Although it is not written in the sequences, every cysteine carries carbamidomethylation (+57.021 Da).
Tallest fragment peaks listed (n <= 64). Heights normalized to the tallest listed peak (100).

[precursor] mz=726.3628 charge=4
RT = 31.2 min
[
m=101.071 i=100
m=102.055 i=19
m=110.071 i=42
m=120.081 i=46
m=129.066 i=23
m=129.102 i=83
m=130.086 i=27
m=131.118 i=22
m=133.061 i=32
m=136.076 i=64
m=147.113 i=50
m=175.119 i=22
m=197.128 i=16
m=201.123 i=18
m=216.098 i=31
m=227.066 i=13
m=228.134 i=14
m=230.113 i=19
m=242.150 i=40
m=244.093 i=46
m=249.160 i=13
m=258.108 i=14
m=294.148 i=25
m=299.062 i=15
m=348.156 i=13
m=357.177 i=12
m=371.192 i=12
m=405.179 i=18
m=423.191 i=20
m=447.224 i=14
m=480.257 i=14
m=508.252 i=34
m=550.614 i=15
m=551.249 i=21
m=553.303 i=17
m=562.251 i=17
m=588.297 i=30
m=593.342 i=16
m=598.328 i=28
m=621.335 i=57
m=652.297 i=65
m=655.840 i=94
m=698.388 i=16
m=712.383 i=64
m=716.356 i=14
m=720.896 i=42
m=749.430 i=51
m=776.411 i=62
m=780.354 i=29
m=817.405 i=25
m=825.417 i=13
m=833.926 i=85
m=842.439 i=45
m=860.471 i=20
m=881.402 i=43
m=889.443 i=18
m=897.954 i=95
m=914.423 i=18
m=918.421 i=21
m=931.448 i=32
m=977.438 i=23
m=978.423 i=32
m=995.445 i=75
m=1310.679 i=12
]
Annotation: 147.11 is y1, 294.15 is y2, 423.19 is y3, 551.25 is y4, 652.30 is y5, 780.35 is y6, 881.40 is y7, 995.45 is y8, 242.15 is b2, 371.19 is b3, 508.25 is b4, 621.34 is b5, 749.43 is b6, 598.33 is b10++, 1310.68 is b11, 655.84 is b11++, 712.38 is b12++, 776.41 is b13++, 833.93 is b14++, 897.95 is b15++, 129.10 is y1-H2O, 130.09 is y1-NH3, 405.18 is y3-H2O, 588.30 is y5-CH4SO, 716.36 is y6-CH4SO, 817.41 is y7-CH4SO, 931.45 is y8-CH4SO, 977.44 is y8-H2O, 978.42 is y8-NH3, 825.42 is b14-NH3++, 889.44 is b15-NH3++, 480.26 is a4, 593.34 is a5, 216.10 is NT internal, 228.13 is IN internal, 230.11 is TQ internal, 244.09 is QD internal, 258.11 is QE internal, 348.16 is P[Oxidation]YA internal, 357.18 is DLQ internal, 447.22 is P[Oxidation]YAV internal, 562.25 is P[Oxidation]YAVD internal, 101.07 is imm Q, 102.06 is imm E, 110.07 is imm H, 136.08 is imm Y
Ranking:
- LQEHLKP[Oxidation]YAVDLQDQINTQTQEM[Oxidation]K, 70%
Precursor neutral mass: 2901.422 Da

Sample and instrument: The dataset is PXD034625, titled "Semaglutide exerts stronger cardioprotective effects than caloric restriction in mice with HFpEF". Species sampled: Mus musculus. Sample conditions: material: blood plasma. The proteins underwent trypsin digestion. Fragmentation type: HCD.